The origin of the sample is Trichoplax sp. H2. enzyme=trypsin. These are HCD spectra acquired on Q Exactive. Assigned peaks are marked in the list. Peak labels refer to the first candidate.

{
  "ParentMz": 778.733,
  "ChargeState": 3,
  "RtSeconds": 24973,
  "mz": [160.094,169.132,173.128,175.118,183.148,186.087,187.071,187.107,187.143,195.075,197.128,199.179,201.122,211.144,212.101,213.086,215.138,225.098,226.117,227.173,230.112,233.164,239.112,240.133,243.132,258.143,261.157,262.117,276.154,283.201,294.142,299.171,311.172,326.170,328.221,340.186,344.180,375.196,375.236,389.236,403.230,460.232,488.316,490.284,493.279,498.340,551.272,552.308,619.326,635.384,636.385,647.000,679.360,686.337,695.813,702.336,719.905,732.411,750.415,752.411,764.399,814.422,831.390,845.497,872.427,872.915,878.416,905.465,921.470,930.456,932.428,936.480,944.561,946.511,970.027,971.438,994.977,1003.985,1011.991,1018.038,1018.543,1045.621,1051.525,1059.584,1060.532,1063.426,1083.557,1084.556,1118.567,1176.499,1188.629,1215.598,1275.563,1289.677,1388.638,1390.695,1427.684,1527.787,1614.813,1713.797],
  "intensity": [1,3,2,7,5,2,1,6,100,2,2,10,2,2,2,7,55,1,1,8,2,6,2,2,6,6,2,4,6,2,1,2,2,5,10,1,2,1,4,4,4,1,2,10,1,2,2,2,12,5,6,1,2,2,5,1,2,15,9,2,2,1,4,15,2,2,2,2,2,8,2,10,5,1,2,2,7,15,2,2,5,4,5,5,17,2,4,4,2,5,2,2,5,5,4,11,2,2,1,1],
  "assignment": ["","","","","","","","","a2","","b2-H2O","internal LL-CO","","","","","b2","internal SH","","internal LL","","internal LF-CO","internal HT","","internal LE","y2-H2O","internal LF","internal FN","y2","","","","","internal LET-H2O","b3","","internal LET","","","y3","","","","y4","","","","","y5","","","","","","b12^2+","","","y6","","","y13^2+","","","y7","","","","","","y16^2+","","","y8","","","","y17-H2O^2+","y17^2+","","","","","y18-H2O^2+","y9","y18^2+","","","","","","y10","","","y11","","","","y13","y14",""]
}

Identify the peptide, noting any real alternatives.
TLLFNMSHTTEDVLLETLEK
Confidence in the match: confident, 99%

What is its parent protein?
Afadin (TRIADDRAFT_170, B3RXP4, Trichoplax adhaerens), residues 254 to 273.

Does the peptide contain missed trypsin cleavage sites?
It has none.

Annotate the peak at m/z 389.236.
m/z 389.236 is due to y3, that is, the last 3 residues (LEK), charge 1+.

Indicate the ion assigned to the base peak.
m/z 187.143 corresponds to a2, i.e. the first 2 residues (TL), charge 1+, minus CO.